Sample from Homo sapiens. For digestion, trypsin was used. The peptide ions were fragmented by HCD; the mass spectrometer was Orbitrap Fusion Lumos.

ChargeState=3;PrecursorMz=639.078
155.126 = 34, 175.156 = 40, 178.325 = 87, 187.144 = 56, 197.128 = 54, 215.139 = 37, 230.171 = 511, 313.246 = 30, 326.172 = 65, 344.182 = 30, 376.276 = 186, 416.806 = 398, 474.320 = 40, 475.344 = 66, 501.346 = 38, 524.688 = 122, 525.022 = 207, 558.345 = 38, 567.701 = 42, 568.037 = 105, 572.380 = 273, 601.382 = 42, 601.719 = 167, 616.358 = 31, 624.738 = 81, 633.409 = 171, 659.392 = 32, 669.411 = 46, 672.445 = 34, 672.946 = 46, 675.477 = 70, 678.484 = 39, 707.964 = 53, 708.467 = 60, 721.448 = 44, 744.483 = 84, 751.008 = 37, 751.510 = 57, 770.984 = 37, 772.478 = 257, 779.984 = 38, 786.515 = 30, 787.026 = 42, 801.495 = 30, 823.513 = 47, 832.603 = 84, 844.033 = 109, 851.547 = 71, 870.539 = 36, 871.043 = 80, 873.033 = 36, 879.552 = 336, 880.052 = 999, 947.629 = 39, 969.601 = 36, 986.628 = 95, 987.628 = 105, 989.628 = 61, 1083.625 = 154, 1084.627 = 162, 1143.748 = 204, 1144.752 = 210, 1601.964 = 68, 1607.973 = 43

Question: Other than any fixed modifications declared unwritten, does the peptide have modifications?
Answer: Yes, the peptide is modified: a TMT 6/10/11-plex tag on K5, a TMT 6/10/11-plex tag on K9 and a TMT 6/10/11-plex tag on K11.

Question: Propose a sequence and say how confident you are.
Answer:
1. LTEAK(+229.16)PVDK(+229.16)VK(+229.16): 0.99

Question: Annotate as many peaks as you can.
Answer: 187.14: a2, 197.13: b2-H2O, 215.14: b2, 230.17: intact tag, 326.17: b3-H2O, 344.18: b3, 376.28: y1, 416.81: y3^2, 474.32: y4^2, 475.34: y2, 524.69: y8^3, 525.02: y8^3 13C, 558.35: int(EAK(+229.16)), 567.70: y9^3, 572.38: y6^2, 601.38: y10^3, 633.41: precursor-NH3^3, 659.39: int(TEAK(+229.16)), 669.41: int(K(+229.16)PVD), 744.48: a5, 751.01: y7^2, 751.51: y7^2 13C, 772.48: b5, 832.60: y3, 947.63: y4, 1083.63: b8, 1084.63: b8 13C, 1143.75: y6, 1144.75: y6 13C